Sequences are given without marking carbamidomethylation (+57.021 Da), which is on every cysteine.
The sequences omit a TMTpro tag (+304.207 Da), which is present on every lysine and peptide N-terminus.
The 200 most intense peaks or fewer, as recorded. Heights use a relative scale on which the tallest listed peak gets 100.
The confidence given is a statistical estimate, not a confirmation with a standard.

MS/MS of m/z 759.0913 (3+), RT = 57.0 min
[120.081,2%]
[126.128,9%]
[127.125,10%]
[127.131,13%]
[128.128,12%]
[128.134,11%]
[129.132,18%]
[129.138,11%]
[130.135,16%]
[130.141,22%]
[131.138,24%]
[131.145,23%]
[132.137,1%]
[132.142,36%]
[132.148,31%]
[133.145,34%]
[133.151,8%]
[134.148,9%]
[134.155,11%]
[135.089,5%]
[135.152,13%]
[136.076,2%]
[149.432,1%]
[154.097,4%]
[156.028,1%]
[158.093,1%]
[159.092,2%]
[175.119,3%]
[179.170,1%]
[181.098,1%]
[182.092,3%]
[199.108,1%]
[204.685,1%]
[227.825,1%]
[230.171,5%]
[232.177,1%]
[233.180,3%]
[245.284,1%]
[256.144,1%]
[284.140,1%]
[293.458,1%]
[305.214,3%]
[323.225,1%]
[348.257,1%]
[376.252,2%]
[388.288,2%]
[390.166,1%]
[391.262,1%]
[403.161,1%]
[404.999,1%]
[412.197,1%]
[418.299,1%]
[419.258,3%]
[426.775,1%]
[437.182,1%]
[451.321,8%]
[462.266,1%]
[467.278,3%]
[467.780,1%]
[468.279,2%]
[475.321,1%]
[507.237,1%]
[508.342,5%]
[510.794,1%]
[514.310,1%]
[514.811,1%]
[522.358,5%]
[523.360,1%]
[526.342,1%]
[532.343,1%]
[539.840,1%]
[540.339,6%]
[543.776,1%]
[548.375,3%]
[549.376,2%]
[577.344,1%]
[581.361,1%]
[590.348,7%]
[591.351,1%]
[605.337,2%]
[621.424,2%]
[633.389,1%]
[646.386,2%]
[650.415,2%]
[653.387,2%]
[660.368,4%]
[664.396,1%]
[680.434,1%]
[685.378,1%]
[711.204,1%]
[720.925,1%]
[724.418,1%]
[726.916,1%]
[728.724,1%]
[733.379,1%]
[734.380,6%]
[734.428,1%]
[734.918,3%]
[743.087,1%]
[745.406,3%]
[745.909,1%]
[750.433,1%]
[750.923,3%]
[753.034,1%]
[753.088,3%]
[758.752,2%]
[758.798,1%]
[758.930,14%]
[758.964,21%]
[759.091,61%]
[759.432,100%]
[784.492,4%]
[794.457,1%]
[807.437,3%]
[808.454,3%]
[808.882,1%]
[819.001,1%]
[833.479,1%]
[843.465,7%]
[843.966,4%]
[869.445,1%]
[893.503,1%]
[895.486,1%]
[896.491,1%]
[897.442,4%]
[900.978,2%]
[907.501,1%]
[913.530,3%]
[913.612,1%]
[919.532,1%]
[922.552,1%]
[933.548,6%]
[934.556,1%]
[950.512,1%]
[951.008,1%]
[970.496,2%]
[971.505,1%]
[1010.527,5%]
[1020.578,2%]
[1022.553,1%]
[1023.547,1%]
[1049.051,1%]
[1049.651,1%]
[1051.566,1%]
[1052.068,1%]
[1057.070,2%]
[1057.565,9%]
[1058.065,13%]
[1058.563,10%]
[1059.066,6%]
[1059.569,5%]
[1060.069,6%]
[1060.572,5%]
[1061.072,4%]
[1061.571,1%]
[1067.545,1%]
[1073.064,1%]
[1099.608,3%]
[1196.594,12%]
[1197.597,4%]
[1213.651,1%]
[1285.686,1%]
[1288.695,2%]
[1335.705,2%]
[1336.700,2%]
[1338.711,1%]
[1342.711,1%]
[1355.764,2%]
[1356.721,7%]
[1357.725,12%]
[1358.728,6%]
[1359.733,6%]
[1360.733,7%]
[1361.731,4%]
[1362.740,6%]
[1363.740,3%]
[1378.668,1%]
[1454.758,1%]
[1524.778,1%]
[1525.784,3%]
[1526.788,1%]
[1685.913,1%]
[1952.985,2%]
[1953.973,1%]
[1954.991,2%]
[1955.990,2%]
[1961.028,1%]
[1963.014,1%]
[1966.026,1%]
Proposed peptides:
1) AVDGKPEYFPTISSR (prob. 0.99)
Modifications: only the fixed ones; Error: +0.7 ppm; Explained intensity: 51%; Backbone bonds with an ion: 9 of 14; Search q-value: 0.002; Measured neutral mass: 2274.252 Da; Peptide ends: one end was not made by the enzyme
Annotation: immonium F at 120.081; reporter ion at 126.128; reporter ion at 127.125; reporter ion at 127.131; reporter ion at 128.128; reporter ion at 128.134; reporter ion at 129.132; reporter ion at 129.138; reporter ion at 130.135; reporter ion at 130.141; reporter ion at 131.138; reporter ion at 131.145; reporter ion at 132.137; reporter ion at 132.142; reporter ion at 132.148; reporter ion at 133.145; reporter ion at 133.151; reporter ion at 134.148; reporter ion at 134.155; reporter ion at 135.152; immonium Y at 136.076; y1-NH3 at 158.093; y1 at 175.119; tag ion at 305.214; a1 at 348.257; b1 at 376.252; int(PEY) at 390.166; y4 at 462.266; b2 at 475.321; b5²⁺ at 540.339; b3 at 590.348; b3 iso1 at 591.351; b7²⁺ at 653.387; y6 at 660.368; b8²⁺ at 734.918; precursor-H2O³⁺ at 753.088; precursor³⁺ at 759.091; y7 at 807.437; b9²⁺ at 808.454; y12²⁺ at 843.465; y12²⁺ iso1 at 843.966; y13²⁺ at 900.978; b11²⁺ at 907.501; y14²⁺ at 950.512; y14²⁺ iso1 at 951.008; y8 at 970.496; y8 iso1 at 971.505; y10 at 1196.594; y10 iso1 at 1197.597; y12 at 1685.913

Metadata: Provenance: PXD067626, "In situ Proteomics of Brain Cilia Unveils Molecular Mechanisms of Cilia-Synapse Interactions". The sample was sourced from Mus musculus. The sample: extract: streptavidin-enriched biotinylated proteins; fraction: fraction 7. The proteins had been digested by trypsin. Tandem mass spectra were obtained by HCD.